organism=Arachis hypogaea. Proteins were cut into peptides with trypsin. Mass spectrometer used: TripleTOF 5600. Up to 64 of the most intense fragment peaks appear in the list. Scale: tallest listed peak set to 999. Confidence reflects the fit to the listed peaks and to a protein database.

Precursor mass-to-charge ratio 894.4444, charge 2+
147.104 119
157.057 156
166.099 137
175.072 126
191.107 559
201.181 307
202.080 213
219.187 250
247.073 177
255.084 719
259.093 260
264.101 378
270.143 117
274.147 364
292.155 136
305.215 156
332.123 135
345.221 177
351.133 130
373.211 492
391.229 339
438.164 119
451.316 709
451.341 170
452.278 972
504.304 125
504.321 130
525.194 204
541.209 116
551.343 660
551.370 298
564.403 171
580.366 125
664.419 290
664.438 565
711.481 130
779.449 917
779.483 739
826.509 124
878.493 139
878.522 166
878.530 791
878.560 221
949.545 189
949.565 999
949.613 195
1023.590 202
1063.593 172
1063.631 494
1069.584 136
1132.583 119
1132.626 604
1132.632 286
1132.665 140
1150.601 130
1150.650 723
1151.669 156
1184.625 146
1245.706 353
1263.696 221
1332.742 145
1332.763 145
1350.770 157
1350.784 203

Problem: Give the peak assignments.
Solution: int. SS at 175.072; int. NS at 202.080; y2-NH3 at 247.073; y2 at 264.101; y3 at 351.133; y4 at 438.164; b1 at 452.278; y5 at 525.194; b2 at 551.343; b3 at 664.438; b4 at 779.449; b5 at 878.530; b6 at 949.565; b7 at 1063.593; b8-H2O at 1132.632; b8 at 1150.650; b9-H2O at 1245.706; b10-H2O at 1332.742; b10 at 1350.770

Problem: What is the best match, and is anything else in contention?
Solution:
  (itraq8)-FVIDVANSLSSSNM (very strong)

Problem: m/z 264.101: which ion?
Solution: At m/z 264.101: y2, corresponding to the last 2 residues (NM), charge 1+.

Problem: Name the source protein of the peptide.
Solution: Enoyl reductase (ER) domain-containing protein (Ahy_B03g063593, A0A444ZXU4), residues 341 to 354.

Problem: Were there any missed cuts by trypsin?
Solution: The peptide contains none.

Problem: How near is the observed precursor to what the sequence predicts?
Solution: The calculated value is m/z 894.4612, and the resulting error is -18.8 ppm.